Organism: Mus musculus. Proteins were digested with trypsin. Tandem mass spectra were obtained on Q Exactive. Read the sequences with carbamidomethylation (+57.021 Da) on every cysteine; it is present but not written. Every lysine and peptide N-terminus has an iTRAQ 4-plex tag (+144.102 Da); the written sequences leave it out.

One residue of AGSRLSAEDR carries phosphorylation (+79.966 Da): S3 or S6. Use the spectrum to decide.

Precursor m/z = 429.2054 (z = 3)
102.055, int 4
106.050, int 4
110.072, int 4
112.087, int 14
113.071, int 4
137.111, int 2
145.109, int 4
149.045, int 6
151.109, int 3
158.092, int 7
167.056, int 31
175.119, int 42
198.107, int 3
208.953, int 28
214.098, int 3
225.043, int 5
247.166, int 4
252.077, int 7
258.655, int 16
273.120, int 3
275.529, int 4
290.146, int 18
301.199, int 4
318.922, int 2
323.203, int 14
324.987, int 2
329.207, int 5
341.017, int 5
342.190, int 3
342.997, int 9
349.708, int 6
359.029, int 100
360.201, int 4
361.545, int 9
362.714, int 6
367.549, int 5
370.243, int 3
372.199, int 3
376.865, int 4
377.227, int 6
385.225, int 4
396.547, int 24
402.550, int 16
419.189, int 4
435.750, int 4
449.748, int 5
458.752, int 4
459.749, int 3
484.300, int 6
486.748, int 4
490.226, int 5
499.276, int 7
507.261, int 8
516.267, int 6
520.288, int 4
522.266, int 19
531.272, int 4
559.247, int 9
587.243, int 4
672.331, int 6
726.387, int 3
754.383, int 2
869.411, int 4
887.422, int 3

The ions b(4)(2+) at 258.655 and b(3) at 360.201 fit S6 and not S3. The modified site is S6, giving AGSRLS[Phospho]AEDR.

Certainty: firm, 99%
Fragment matches: 102.055 [imm E], 112.087 [imm R-17], 145.109 [whole tag], 158.092 [y(1)-17], 175.119 [y(1)], 258.655 [b(4)(2+)], 273.120 [y(2)-17], 290.146 [y(2)], 342.190 [b(3)-18], 349.708 [b(6)-98(2+)], 360.201 [b(3)], 385.225 [b(7)-98(2+)], 396.547 [precursor-98(3+)], 419.189 [y(3)], 449.748 [b(8)-98(2+)], 486.748 [y(9)-98(2+)], 490.226 [y(4)], 499.276 [b(4)-17], 507.261 [b(9)-98(2+)], 559.247 [y(5)-98], 672.331 [y(6)-98]